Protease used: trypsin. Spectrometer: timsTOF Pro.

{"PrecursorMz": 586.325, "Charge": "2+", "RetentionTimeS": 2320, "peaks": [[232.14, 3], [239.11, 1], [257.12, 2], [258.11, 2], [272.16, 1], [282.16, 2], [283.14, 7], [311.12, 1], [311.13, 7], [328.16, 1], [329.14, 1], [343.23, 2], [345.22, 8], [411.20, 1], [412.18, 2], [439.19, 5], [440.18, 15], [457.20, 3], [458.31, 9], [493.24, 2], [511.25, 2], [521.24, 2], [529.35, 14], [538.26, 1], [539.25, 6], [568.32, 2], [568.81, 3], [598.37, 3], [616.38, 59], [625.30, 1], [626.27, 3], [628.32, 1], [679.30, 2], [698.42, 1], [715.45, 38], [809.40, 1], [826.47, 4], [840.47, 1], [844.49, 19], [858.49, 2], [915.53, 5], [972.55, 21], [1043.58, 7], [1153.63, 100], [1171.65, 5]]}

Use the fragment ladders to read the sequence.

At charge 2+, a precursor m/z of 586.325 gives a neutral mass of 1170.635 Da.

y series, read from the C-terminus, starting from water plus a proton (19.018):
y2 232.14: +213.12 = possibly G + R, or N + V
y3 345.22: +113.08 = L/I
y4 458.31: +113.09 = L/I
y5 529.35: +71.04 = A
y6 616.38: +87.03 = S
y7 715.45: +99.07 = V
y8 844.49: +129.04 = E
y9 915.53: +71.04 = A
y10 972.55: +57.02 = G
y11 1043.58: +71.03 = A
MH+ - last y ion: 128.06 = Q

b ions: N-terminus first, starting mass one proton (1.007):
b 257.12: +256.11 = perhaps Q + Q
b 328.16: +71.04 = A
b 457.20: +129.04 = E

Putting the steps together: QAGAEVSALL[213.12 Da]. This is not a full sequence. Any L could be I.

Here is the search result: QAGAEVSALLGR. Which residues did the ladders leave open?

213.12: GR, 213.123 by calculation
Whole peptide: calculated 1170.636 Da, measured 1170.635.

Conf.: 0.99
Peak annotations: 232.14 [y2], 345.22 [y3], 458.31 [y4], 529.35 [y5], 616.38 [y6], 715.45 [y7], 844.49 [y8], 915.53 [y9], 972.55 [y10], 1043.58 [y11], 257.12 [b3], 328.16 [b4], 457.20 [b5], 598.37 [y6-H2O], 698.42 [y7-NH3], 826.47 [y8-H2O], 239.11 [b3-H2O], 311.13 [b4-NH3], 439.19 [b5-H2O], 440.18 [b5-NH3], 538.26 [b6-H2O], 539.25 [b6-NH3], 625.30 [b7-H2O], 626.27 [b7-NH3], 1171.65 [precursor], 258.11 [int(GAE)], 272.16 [int(SAL)], 329.14 [int(AGAE)]